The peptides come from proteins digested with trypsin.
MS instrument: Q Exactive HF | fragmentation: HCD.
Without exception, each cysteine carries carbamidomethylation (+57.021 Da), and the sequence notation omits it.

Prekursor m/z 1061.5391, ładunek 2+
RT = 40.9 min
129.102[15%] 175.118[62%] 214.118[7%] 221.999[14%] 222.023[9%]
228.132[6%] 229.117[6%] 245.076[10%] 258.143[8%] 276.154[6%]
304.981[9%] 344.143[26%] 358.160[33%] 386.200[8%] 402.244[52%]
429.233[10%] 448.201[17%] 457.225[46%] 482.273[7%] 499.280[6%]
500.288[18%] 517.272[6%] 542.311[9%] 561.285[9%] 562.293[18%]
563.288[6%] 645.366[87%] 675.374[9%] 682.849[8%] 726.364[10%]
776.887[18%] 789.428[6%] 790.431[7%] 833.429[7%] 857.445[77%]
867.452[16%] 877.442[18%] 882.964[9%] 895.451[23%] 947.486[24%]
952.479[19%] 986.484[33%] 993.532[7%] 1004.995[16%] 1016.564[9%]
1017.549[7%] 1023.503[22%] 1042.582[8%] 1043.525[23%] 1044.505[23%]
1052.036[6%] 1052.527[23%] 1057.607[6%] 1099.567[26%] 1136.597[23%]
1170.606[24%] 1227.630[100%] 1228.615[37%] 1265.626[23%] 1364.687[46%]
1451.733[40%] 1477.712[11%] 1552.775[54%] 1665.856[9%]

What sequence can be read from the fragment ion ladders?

Charge 2+ and m/z 1061.5391 put the neutral mass of the precursor at 2121.064 Da.

y series, read from the C-terminus, beginning at water plus a proton (19.018):
y1 175.118: +156.100 = R
y3 402.244: +227.126 = a gap (could be A + R, or L/I + N, or Q + V, in either order)
y4 517.272: +115.028 = D
y5 645.366: +128.094 = K
y7 857.445: +212.079 = a gap (could be D + P, in either order)
y8 986.484: +129.039 = E
y9 1099.567: +113.083 = L/I
y10 1170.606: +71.039 = A
y11 1227.630: +57.024 = G
y12 1364.687: +137.057 = H
y13 1451.733: +87.046 = S
y14 1552.775: +101.042 = T
y15 1665.856: +113.081 = L/I
Whole peptide (MH+) minus the last y ion: 456.21 = a stretch that the mass alone does not identify

Here is the b series, read from the N-terminus and starting from a proton (1.007):
b2 229.117: +228.110 = a gap (could be D + L/I, or E + V, or M + P, in either order)
b3 358.160: +129.043 = E
b4 457.225: +99.065 = V
b? 895.451: +438.226 = a stretch that the mass alone does not identify
b? 952.479: +57.028 = G
b? 1023.503: +71.024 = A
b? 1136.597: +113.094 = L/I
b? 1265.626: +129.029 = E
b? 1477.712: +212.086 = a gap (could be D + P, in either order)

These steps get as far as [228.110]EVLTSHGALE[212.086]KD[227.126]R, leaving the gaps open. L stands for leucine or isoleucine, which have the same mass.

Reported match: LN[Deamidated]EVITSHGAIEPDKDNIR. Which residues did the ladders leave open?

228.110 = LN[Deamidated] (calculated 228.111)
212.086 = PD (calculated 212.080)
227.126 = NI (calculated 227.127)
The peptide's calculated mass is 2121.070 Da.

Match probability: 99%
Annotated peaks: 1227.630 (y(11)), 645.366 (y(5)), 857.445 (y(7)), 175.118 (y(1)), 1552.775 (y(14)), 402.244 (y(3)), 457.225 (b(4)), 1364.687 (y(12)), 1451.733 (y(13)), 986.484 (y(8)), 358.160 (b(3)), 1099.567 (y(9)), 344.143 (internal-N[Deamidated]EV), 1170.606 (y(10)), 947.486 (y(17)++), 895.451 (b(8)), 1136.597 (b(11)), 1052.527 (precursor-H2O++), 1265.626 (b(12)), 1023.503 (b(10)), 952.479 (b(9)), 877.442 (b(8)-H2O), 776.887 (y(14)++), 867.452 (a(8)), 1004.995 (y(18)++), 1477.712 (b(14)), 245.076 (internal-N[Deamidated]E), 429.233 (a(4)), 726.364 (y(13)++), 1665.856 (y(15)), 882.964 (y(16)++), 682.849 (y(12)++), 833.429 (y(15)++), 229.117 (b(2)), 228.132 (internal-NI), 517.272 (y(4))